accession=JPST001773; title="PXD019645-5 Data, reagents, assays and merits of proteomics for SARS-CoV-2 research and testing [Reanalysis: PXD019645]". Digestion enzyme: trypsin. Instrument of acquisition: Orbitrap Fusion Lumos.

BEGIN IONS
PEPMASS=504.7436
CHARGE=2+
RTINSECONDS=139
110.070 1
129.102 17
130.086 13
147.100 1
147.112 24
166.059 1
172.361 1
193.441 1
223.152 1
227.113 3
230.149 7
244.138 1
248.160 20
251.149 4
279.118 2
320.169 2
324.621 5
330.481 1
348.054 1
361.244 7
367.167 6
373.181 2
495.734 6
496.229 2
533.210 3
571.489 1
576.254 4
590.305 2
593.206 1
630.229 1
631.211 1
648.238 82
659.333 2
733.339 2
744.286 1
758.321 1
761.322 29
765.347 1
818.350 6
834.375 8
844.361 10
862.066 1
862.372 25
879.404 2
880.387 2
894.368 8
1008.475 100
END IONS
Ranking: {"SREC(+57.02)DITK": "very strong, 99%"}
Formula: C39H69N13O16S
Calculated mass: 1007.4706 Da
Precursor error: +2.0 ppm
Matched intensity: 87%
Cleavages seen: 6 of 7
Order taken from the database: S1-R2
Annotation:
* 129.10 = y1-H2O
* 130.09 = y1-NH3
* 147.11 = y1
* 227.11 = b2-NH3
* 230.15 = y2-H2O
* 244.14 = b2
* 248.16 = y2
* 324.62 = b5++
* 361.24 = y3
* 373.18 = b3
* 495.73 = p-H2O++
* 496.23 = p-NH3++
* 533.21 = b4
* 630.23 = b5-H2O
* 631.21 = b5-NH3
* 648.24 = b5
* 744.29 = b6-NH3
* 761.32 = b6
* 765.35 = y6
* 834.38 = a7
* 844.36 = b7-H2O
* 862.37 = b7
* 1008.48 = p